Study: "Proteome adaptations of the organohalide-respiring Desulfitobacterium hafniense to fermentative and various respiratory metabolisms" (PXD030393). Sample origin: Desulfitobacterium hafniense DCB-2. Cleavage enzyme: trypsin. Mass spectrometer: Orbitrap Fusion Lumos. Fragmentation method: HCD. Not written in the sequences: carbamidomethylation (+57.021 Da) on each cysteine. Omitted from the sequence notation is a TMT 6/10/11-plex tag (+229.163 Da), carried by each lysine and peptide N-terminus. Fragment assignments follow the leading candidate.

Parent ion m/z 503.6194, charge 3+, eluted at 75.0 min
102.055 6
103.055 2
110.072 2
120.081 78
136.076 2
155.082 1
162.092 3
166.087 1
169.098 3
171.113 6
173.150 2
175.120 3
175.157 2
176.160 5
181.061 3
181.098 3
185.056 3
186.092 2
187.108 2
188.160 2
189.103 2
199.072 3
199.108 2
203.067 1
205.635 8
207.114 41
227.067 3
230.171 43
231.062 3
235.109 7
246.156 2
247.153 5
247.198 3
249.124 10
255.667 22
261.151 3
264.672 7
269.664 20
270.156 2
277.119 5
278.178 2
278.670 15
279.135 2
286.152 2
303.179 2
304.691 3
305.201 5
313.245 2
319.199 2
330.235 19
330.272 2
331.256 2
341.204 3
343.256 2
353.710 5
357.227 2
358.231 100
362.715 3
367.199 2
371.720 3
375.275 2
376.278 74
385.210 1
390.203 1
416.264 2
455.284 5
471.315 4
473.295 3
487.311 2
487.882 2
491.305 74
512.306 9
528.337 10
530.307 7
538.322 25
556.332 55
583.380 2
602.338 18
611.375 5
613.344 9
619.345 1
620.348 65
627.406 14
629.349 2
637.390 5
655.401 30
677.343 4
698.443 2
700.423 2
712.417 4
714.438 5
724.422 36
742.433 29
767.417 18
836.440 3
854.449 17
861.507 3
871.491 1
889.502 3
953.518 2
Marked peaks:
- 376.28: y1+
- 491.31: y2+
- 246.16: y2++
- 620.35: y3+
- 767.42: y4+
- 854.45: y5+
- 953.52: y6+
- 358.23: b1+
- 455.28: b2+
- 556.33: b3+
- 655.40: b4+
- 742.43: b5+
- 889.50: b6+
- 473.30: y2-H2O+
- 602.34: y3-H2O+
- 836.44: y5-H2O+
- 538.32: b3-H2O+
- 637.39: b4-H2O+
- 724.42: b5-H2O+
- 871.49: b6-H2O+
- 330.24: a1+
- 528.34: a3+
- 627.41: a4+
- 714.44: a5+
- 861.51: a6+
- 169.10: internal VS-H2O
- 171.11: internal PT-CO
- 181.10: internal PT-H2O
- 187.11: internal VS
- 199.11: internal PT
- 207.11: internal SF-CO
- 235.11: internal SF
- 249.12: internal FE-CO
- 277.12: internal FE
- 385.21: internal PTVS
- 102.06: imm(E)
- 120.08: imm(F)
- 230.17: tag ion
Ranking:
  QPTVSFEDK (prob. 0.99)
Mods: only the fixed ones
Monoisotopic mass: 1507.8288 Da
Cleavages seen: 8 of 8
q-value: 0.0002
Taxon: Desulfitobacterium hafniense
Order not fixed by the main ion series: none